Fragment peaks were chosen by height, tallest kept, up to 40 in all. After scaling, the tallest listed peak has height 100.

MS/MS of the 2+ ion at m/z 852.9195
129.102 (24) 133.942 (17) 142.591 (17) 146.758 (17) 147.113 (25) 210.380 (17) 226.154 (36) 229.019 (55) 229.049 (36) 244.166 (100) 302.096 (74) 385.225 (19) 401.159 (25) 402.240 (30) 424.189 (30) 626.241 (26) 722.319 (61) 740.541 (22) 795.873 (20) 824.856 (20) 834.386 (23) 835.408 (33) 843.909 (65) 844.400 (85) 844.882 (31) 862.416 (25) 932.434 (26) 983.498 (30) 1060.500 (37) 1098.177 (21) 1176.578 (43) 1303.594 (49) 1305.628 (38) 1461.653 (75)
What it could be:
1. [-17.0265]-QQGPGRDPLQQDGTPK [0.90]
Molecular formula: C71H113N23O26
Matched intensity: 49%
Bonds covered: 5 of 15
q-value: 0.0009
From protein: Protein piccolo (PCLO, Q9Y6V0)
Position in protein: 222-237
Protein's organism: Homo sapiens
Neutral mass: 1703.824 Da
Fragment assignments:
129.102 (24) [y1-H2O] 133.942 (17) [?] 142.591 (17) [?] 146.758 (17) [?] 147.113 (25) [y1] 210.380 (17) [?] 226.154 (36) [y2-H2O] 229.019 (55) [?] 229.049 (36) [?] 244.166 (100) [y2] 302.096 (74) [?] 385.225 (19) [?] 401.159 (25) [?] 402.240 (30) [y4] 424.189 (30) [?] 626.241 (26) [?] 722.319 (61) [b7] 740.541 (22) [?] 795.873 (20) [?] 824.856 (20) [?] 834.386 (23) [?] 835.408 (33) [?] 843.909 (65) [prec-H2O++] 844.400 (85) [prec-NH3++] 844.882 (31) [?] 862.416 (25) [?] 932.434 (26) [?] 983.498 (30) [y9] 1060.500 (37) [b10] 1098.177 (21) [?] 1176.578 (43) [?] 1303.594 (49) [b12] 1305.628 (38) [?] 1461.653 (75) [b14]

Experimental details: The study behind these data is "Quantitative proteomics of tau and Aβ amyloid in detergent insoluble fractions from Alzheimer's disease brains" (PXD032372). Species sampled: Homo sapiens. Experimental condition: material: frontal cortex; clinical group: Alzheimer's disease. Protease used: trypsin. The instrument in this experiment was Orbitrap Eclipse; ions were fragmented by HCD.